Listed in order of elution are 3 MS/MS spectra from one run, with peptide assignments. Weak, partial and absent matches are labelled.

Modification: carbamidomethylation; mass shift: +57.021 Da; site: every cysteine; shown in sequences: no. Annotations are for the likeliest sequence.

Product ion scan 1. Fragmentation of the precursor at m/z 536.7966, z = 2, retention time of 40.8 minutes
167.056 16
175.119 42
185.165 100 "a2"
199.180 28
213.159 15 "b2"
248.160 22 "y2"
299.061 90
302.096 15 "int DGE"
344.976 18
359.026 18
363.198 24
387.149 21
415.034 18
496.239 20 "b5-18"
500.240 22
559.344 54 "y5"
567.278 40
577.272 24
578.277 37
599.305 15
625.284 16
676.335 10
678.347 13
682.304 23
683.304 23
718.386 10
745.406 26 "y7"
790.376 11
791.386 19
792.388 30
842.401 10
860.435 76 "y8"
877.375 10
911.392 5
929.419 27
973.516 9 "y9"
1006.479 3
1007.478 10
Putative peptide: VIDGEPTITK
Assignment confidence: high
Alternative assignments: none found
Modified residues: none | Order not shown by the fragments: G4-E5, P6-I8, T9-K10

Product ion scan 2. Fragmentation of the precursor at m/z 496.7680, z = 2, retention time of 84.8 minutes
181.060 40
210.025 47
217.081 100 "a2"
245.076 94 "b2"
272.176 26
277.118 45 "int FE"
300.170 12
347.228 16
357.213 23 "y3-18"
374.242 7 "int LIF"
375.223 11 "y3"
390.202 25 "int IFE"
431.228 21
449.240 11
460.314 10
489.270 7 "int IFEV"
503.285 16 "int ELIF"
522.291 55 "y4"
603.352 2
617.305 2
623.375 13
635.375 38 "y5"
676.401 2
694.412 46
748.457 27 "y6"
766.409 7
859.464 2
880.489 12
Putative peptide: DELIFEVK
Assignment confidence: high
Alternative assignments: none found
Modified residues: none | Order not shown by the fragments: D1-E2, E6-K8
Likely also present: LWAYLTVK [z=2] - b2 300.170, y3 347.228, y4 460.314, y5 623.375, y6 694.412, y7 880.489

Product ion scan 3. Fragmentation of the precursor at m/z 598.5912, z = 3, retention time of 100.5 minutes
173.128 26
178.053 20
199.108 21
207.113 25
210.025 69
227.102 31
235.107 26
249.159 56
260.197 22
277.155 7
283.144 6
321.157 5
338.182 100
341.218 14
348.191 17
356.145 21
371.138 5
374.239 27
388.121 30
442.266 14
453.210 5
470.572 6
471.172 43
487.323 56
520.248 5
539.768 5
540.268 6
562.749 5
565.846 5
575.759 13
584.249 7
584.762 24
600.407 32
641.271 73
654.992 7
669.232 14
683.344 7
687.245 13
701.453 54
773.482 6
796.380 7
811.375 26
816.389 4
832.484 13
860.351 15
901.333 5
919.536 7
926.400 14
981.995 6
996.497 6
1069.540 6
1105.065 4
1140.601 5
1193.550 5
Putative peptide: no reliable match

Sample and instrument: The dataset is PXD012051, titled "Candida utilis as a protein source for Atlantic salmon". The biological material was derived from Salmo salar. Recorded for this sample: material: blood plasma. Peptides were produced with trypsin as the protease. Analysis was carried out on Q Exactive.